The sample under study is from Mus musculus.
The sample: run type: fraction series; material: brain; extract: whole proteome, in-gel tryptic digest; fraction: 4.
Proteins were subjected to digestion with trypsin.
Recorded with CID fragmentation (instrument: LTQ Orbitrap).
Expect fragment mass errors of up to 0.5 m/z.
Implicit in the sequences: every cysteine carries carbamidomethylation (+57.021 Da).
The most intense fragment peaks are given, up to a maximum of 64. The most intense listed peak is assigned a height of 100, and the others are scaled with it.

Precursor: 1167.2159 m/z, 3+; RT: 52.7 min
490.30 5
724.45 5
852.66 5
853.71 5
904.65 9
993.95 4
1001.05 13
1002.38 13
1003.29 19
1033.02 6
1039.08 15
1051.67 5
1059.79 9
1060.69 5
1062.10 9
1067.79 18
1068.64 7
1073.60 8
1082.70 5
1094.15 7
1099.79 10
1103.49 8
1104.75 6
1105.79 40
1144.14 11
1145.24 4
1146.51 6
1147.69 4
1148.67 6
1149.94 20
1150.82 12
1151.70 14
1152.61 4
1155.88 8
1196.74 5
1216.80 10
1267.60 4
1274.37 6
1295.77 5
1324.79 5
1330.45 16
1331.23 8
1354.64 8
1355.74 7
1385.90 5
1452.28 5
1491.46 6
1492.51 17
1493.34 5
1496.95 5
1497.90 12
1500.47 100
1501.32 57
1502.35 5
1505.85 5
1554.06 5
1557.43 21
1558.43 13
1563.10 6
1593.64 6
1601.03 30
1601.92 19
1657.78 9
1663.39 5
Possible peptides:
- SVISNPNENLINSNPVHNSDSANTEQAYLSDR - 99%
Explained intensity: 41%
Bonds covered: 18 of 31
Protein's organism: Mus musculus
Order not fixed by the main ion series: S1-I3, P6-E8, N9-L10, I11-N12, H17-D20, T24-E25, A27-Y28, L29-D31
Peak identities:
y4 490.30
y6 724.45
y16++ 904.65
y18++ 1002.38
y19++ 1059.79
y29+++ 1067.79
b20++ 1073.60
y9 1082.70
y10 1196.74
y22++ 1216.80
y11 1267.60
b12 1295.77
b25++ 1324.79
y24++ 1330.45
y12 1354.64
y12 M+1 1355.74
y27++ 1500.47
b28++ 1505.85
y28++ 1557.43
b15 1593.64
y29++ 1601.03
b31++ 1663.39